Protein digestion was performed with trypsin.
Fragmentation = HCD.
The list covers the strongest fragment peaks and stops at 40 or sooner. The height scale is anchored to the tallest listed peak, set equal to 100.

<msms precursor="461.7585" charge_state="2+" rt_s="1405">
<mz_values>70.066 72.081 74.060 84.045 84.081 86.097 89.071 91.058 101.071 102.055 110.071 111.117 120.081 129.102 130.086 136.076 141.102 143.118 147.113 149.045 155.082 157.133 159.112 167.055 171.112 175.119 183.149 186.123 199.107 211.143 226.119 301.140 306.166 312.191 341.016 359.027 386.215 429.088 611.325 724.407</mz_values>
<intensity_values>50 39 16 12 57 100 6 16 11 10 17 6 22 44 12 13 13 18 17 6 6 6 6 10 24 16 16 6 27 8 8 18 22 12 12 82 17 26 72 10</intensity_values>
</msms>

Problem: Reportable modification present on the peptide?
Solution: None to report.

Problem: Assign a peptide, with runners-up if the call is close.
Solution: TPLPQPNR (probable, 90%)

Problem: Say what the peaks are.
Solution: y1 +R at 175.119 | y3 +PN at 386.215 | y5 +PQ at 611.325 | y5(2+) at 306.166 | y6 +L at 724.407 | b2 +TP at 199.107 | b3 +L at 312.191 | a1 at 74.060 | a2 at 171.112 | internal-PL-28 at 183.149 | internal-PL at 211.143 | internal-PQ at 226.119 | Imm-P at 70.066 | Imm-Q-17 at 84.045 | Imm-L/I at 86.097 | Imm-Q at 101.071

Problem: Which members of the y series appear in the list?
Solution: y1, y3, y5 and y6.

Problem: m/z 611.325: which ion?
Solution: m/z 611.325: y5, the last 5 residues (PQPNR), charge 1+.

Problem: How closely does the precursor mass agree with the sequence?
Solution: Error -0.8 ppm vs. calculated m/z 461.7589.